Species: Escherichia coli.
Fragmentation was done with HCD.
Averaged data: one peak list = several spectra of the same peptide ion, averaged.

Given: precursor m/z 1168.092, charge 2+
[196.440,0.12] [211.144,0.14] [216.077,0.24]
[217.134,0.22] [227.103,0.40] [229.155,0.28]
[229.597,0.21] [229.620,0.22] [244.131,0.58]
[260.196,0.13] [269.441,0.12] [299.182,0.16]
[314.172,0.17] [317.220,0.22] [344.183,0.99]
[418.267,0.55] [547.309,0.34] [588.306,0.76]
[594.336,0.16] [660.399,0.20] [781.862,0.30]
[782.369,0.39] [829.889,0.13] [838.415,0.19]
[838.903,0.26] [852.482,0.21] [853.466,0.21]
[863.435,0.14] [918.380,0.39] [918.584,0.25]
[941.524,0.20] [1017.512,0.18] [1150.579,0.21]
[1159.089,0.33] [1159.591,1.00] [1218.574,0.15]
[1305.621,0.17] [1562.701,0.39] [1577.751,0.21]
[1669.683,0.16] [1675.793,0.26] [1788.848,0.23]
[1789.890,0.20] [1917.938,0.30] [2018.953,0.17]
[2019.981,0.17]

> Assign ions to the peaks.
1159.591 precursor-NH3^2, 344.183 int. LET, 418.267 y4, 1562.701 b14, 782.369 b14^2 M+1, 547.309 y5, 1159.089 precursor-H2O^2, 781.862 b14^2, 1917.938 b17, 838.903 b15^2 M+1, 1675.793 b15, 1788.848 b16, 317.220 y3, 660.399 y6, 838.415 b15^2, 1017.512 b9, 2019.981 y18-NH3, 2018.953 b18, 1305.621 b12, 299.182 b3, 1218.574 b11, 260.196 y2, 829.889 b15-NH3^2

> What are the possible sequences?
RAAPSYEELSNSQELLETGIK 99%

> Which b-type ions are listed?
b3, b9, b11, b12, b14, b15, b16, b17 and b18.

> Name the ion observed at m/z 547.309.
It is y5 at m/z 547.309: the last 5 residues (ETGIK), charge 1+.

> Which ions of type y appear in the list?
y2, y3, y4, y5 and y6.